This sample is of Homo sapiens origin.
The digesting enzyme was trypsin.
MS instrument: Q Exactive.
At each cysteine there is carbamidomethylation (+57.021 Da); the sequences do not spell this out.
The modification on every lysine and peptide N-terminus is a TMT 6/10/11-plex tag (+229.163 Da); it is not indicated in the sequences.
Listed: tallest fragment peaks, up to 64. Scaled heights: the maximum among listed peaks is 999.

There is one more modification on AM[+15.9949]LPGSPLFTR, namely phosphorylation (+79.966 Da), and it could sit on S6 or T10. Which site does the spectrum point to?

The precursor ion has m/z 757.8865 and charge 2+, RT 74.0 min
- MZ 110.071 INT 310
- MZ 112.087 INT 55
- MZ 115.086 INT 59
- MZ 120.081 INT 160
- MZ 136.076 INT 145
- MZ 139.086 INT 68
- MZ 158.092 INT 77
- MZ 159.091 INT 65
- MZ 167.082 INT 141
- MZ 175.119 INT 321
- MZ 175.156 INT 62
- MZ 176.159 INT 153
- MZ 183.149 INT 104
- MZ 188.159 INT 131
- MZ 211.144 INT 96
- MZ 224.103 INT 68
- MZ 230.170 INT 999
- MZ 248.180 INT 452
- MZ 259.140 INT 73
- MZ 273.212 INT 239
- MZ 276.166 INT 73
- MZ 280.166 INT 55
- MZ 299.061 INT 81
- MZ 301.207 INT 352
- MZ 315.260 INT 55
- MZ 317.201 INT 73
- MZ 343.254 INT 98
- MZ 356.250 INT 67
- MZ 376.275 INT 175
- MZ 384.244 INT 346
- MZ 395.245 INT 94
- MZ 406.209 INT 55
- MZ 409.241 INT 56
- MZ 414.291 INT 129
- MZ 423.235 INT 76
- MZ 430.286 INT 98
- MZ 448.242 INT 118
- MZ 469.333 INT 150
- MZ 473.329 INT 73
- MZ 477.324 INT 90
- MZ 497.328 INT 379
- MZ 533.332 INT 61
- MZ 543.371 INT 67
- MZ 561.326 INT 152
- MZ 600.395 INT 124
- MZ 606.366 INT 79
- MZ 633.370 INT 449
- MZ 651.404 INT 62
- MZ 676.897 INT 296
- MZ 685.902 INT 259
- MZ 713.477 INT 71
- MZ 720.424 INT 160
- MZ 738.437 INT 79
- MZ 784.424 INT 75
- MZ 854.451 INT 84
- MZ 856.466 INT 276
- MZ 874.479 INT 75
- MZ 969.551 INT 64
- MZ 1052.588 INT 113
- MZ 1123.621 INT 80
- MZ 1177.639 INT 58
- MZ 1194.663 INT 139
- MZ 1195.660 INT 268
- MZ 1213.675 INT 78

AM[+15.9949]LPGS[+79.9663]PLFTR, with S6 as the site. For y2 at 276.166, y3 at 423.235 and y5 at 633.370, S6 gives a match and placement on T10 gives none.

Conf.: 0.99
Annotation: Imm-R-NH3 (112.09), Imm-F (120.08), y1-NH3 (158.09), y1 (175.12), whole tag (230.17), y2-NH3 (259.14), a1 (273.21), y2 (276.17), b1 (301.21), b2-CH4SO (384.24), y3-NH3 (406.21), y3 (423.24), b2 (448.24), b3-CH4SO (497.33), a3 (533.33), b3 (561.33), y5 (633.37), b5-CH4SO (651.40), b6-H3PO4 (784.42), y8-H3PO4 (856.47), y9-H3PO4 (969.55)